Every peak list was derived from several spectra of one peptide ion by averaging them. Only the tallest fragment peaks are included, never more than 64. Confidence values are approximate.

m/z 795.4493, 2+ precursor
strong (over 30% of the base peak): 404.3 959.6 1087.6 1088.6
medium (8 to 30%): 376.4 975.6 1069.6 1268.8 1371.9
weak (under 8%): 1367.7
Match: (itraq8)-VVQTNEALGQAR, 90%
PTMs: an iTRAQ 8-plex tag on the N-terminus
Explained intensity: 89%
Bond coverage: 4 of 11
Source protein: N-terminal acetyltransferase A complex auxiliary subunit NAA15 (NAA15, Q8VZM1)
Position in protein: 795-806
Organism: Arabidopsis thaliana
Annotated peaks: a1 (376.4), b1 (404.3), y9 (959.6), b6 (975.6), y10-H2O (1069.6), y10 (1087.6), y10 isotope (1088.6)

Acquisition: Material from Arabidopsis thaliana was analysed. Which fragmentation method? CID. Fragment m/z values are accurate only to about 0.5.